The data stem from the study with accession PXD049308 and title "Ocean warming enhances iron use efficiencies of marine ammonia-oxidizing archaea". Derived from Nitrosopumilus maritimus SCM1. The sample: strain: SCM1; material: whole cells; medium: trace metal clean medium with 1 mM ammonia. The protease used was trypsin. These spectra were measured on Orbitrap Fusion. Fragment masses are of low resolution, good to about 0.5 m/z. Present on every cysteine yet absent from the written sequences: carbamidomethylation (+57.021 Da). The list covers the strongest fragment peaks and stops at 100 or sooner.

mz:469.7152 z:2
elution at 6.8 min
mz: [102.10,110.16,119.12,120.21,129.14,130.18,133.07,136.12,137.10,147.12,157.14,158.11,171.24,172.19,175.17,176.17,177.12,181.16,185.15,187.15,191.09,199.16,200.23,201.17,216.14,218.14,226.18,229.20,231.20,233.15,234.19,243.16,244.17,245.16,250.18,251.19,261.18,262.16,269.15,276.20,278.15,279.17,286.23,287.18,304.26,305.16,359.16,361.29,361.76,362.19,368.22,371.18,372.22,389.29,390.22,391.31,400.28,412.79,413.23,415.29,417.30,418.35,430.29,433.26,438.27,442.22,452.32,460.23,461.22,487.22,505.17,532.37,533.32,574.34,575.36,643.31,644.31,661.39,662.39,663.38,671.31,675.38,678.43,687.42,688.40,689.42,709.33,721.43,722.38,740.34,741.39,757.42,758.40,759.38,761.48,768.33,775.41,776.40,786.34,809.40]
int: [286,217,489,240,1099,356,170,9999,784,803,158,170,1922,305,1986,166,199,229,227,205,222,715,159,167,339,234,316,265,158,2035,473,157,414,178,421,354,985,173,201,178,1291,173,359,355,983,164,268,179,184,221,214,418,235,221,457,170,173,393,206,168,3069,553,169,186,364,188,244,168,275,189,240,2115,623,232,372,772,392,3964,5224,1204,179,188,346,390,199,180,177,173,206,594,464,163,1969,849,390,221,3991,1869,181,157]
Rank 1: YNEDLER
Conf.: almost certain, 99%
PTMs: none
Theoretical neutral mass: 937.4141 Da
Precursor mass error: +1.8 ppm
Matched intensity: 39%
Protein match: Radical SAM domain protein (Nmar_0115, A9A154)
Protein's organism: Nitrosopumilus maritimus
Neutral mass: 937.416 Da
Order not shown by the fragments: none
Assignments:
- 175.17: y1
- 304.26: y2
- 417.30: y3
- 532.37: y4
- 661.39: y5
- 775.41: y6
- 278.15: b2
- 286.23: y2-H2O
- 643.31: y5-H2O
- 758.40: y6-NH3
- 261.18: b2-NH3
- 389.29: b3-H2O
- 390.22: b3-NH3
- 505.17: b4-NH3
- 250.18: a2
- 391.31: b3-NH3 13C
- 418.35: y3 13C
- 533.32: y4 13C
- 759.38: y6-NH3 13C
- 776.40: y6 13C